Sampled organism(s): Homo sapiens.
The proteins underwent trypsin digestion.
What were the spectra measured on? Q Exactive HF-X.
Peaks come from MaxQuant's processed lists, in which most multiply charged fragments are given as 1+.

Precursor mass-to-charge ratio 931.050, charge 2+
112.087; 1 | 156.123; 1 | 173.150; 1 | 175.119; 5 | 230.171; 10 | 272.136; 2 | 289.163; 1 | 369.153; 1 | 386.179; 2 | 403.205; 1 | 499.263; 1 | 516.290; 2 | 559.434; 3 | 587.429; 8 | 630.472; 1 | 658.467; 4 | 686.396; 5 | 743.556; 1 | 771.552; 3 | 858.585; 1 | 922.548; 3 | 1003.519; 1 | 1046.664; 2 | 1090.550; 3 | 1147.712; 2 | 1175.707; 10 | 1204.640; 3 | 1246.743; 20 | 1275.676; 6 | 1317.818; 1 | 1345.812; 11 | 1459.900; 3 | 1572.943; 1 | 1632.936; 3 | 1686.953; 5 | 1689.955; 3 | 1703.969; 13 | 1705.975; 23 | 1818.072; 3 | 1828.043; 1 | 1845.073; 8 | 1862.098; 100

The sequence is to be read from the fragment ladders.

The 2+ precursor at m/z 931.050 corresponds to a neutral mass of 1860.085 Da.

Beginning at water plus a proton (19.018), read the y ions from the C-terminus:
y1 175.119: +156.101 = R
y2 289.163: +114.044 = N
y3 403.205: +114.042 = N
y4 516.290: +113.085 = L/I
y6 686.396: +170.106 = perhaps A + V, or G + L/I (order unknown)
y? 1003.519: +317.123 = perhaps M + W (order unknown)
y? 1090.550: +87.031 = S
MH+ - last y ion: 770.54 = a stretch that the mass alone does not identify

b series (read from the N-terminus; start 1.007, a proton):
b1 587.429: +586.422 = K(+229.16) with the terminal +229.16
b2 658.467: +71.038 = A
b3 771.552: +113.085 = L/I
b4 858.585: +87.033 = S
b6 1046.664: +188.079 = perhaps G + M, or S + T (order unknown)
b7 1175.707: +129.043 = E
b8 1246.743: +71.036 = A
b9 1345.812: +99.069 = V
b11 1572.943: +227.131 = perhaps A + R, or L/I + N, or Q + V (order unknown)
MH+ less water exceeds the last b ion by 270.14, corresponding to perhaps N + R (order unknown)

That gives [TMT6plex]-K[TMT6plex]ALS<gap 188.079>EAVLNNR; these steps do not settle the rest. Leu and Ile weigh the same, so both are written L.

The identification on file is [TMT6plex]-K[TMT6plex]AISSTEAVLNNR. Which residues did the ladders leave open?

188.079: ST, 188.080 by calculation
The whole peptide comes to 1860.083 Da, against 1860.085 measured.

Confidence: near certain, 99%
Assignments: 112.087: immonium R-NH3 | 175.119: y1 | 230.171: whole tag | 272.136: y2-NH3 | 289.163: y2 | 386.179: y3-NH3 | 403.205: y3 | 499.263: y4-NH3 | 516.290: y4 | 559.434: a1 | 587.429: b1 | 630.472: a2 | 658.467: b2 | 686.396: y6 | 743.556: a3 | 771.552: b3 | 858.585: b4 | 1003.519: y9 | 1046.664: b6 | 1090.550: y10 | 1147.712: a7 | 1175.707: b7 | 1246.743: b8 | 1317.818: a9 | 1345.812: b9 | 1572.943: b11